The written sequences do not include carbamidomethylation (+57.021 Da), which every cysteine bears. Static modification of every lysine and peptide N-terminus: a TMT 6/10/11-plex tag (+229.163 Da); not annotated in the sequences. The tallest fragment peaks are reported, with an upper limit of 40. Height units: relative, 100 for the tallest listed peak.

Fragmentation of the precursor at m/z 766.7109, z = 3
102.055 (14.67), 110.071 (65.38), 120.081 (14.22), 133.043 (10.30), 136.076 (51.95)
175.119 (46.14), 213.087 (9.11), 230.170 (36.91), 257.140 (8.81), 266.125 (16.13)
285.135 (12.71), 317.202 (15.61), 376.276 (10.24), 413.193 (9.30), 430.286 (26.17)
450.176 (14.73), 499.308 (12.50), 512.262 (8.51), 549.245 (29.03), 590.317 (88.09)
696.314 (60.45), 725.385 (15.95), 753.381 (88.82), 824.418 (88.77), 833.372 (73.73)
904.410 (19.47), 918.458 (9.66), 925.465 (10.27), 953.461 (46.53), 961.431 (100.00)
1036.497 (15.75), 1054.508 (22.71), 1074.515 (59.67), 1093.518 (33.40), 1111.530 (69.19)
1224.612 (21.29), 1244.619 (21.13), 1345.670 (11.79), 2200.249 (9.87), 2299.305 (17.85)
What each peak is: {"y8": 961.43, "b4": 753.38, "b5": 824.42, "b3": 590.32, "y6": 833.37, "b8": 1111.53, "imm. H": 110.07, "y5": 696.31, "y9": 1074.52, "imm. Y": 136.08, "b6": 953.46, "y1": 175.12, "tag ion": 230.17, "b8-18": 1093.52, "y4": 549.25, "b2": 430.29, "b7": 1054.51, "b9": 1224.61, "y11": 1244.62, "y7": 904.41, "int GAH": 266.13, "a4": 725.39, "b7-18": 1036.50, "b1": 317.20, "y3": 450.18, "imm. E": 102.06, "imm. F": 120.08, "int HF": 285.14, "y12": 1345.67, "imm. C(cam)": 133.04, "a6": 925.47, "int GAHF": 413.19, "int HF-28": 257.14}
Ranked matches:
1. SICYAETGLLGAHFVCDR	0.99
PTMs: only the fixed ones
Molecular formula: C97[13C]4H157N26[15N]O30S2
Error: -1.2 ppm
Matched intensity: 94%
Bonds covered: 16 of 17
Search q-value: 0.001
From protein: Cytochrome b-c1 complex subunit 1, mitochondrial (UQCRC1, P31930)
Residues: 345-362
Precursor neutral mass: 2297.111 Da
Cleavage: one end was not made by the enzyme

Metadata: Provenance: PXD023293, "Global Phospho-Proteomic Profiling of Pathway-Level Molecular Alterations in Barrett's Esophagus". The sample comes from Homo sapiens. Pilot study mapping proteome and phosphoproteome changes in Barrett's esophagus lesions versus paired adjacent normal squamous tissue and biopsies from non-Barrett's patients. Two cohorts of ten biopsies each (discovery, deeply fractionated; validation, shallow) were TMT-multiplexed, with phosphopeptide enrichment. Sample details: material: esophageal biopsy; multiplexed: Barrett's esophagus, paired adjacent normal and non-Barrett's control biopsies. The protein sample was treated with trypsin for digestion. MS/MS acquired on Q Exactive HF-X. Charge deconvolution was applied to those fragments whose charge was readable.